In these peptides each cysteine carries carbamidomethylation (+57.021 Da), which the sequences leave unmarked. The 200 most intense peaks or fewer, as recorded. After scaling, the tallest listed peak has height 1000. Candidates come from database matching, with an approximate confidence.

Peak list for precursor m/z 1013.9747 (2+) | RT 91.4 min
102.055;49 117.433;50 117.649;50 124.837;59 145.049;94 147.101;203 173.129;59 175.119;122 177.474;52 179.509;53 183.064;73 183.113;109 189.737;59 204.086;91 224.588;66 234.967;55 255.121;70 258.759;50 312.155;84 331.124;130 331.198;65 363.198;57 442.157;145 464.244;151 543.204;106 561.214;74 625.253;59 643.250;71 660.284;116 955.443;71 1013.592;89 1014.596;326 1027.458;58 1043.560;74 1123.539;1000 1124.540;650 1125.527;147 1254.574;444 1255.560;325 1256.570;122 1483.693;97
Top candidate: VTETNDIMPASQFETTSR
Estimated confidence: 90%
PTMs: none
Elemental formula: C84H135N23O33S
Calculated mass: 2025.9313 Da
Share of listed intensity explained: 53%
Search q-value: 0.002
Precursor neutral mass: 2025.935 Da
Order not fixed by the main ion series: V1-D6, P9-A10, S11-E14, T16-S17
Fragment assignments: 102.06 = Imm-E, 173.13 = a2, 175.12 = y1, 183.11 = b2-H2O, 312.16 = b3-H2O, 331.12 = int(TND), 363.20 = y3, 464.24 = y4, 643.25 = b6-NH3, 660.28 = b6, 955.44 = y8, 1123.54 = y10, 1124.54 = y10 M+1, 1254.57 = y11

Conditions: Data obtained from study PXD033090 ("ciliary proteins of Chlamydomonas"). The origin of the sample is Chlamydomonas reinhardtii. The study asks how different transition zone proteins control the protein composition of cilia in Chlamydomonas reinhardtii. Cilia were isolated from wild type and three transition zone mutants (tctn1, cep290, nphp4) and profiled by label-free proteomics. Cilia isolated by pH shock deciliation and sucrose gradient; RIPA lysis, acetone precipitation, reduction/alkylation, trypsin digestion in SDC; nano-LC C18 (EASY-nLC1200) on Q Exactive HF-X, DDA top 20 HCD; label-free quantification. Experimental condition: strain: 21gr (CC-1690, mt+); genotype: wild type; material: cilia. Enzymatic digestion was performed using trypsin. Fragmentation type: HCD.